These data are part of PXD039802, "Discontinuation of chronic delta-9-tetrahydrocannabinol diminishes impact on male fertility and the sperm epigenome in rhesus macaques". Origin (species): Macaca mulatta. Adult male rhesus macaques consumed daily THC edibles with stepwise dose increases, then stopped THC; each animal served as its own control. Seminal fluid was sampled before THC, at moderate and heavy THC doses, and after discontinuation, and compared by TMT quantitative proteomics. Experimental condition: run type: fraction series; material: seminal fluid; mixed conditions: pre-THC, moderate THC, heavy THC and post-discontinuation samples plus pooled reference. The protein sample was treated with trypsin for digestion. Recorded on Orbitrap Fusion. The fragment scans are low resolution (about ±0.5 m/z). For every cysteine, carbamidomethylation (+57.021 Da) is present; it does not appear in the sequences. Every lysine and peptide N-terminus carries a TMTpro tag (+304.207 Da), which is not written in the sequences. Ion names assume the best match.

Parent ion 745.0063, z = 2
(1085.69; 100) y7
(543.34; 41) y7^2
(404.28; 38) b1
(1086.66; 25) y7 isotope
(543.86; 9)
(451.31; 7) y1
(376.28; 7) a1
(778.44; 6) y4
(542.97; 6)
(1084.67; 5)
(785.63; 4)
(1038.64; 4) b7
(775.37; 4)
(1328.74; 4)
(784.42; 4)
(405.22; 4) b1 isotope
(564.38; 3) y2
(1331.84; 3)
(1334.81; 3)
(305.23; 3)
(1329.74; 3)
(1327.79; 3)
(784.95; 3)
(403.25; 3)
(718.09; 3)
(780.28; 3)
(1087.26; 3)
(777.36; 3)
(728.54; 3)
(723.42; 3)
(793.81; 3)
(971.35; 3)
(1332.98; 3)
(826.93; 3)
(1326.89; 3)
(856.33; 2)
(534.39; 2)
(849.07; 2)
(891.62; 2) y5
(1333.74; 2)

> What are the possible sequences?
VPPLTLLK
Reliability: firm, 98%

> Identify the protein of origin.
Serpin family F member 2 (SERPINF2, F7BTD3), residues 147 to 154; number of other genes with the same peptide: 1.

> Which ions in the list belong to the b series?
b1 and b7.

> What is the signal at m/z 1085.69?
Assignment for m/z 1085.69: y7, i.e. the last 7 residues (PPLTLLK), charge 1+.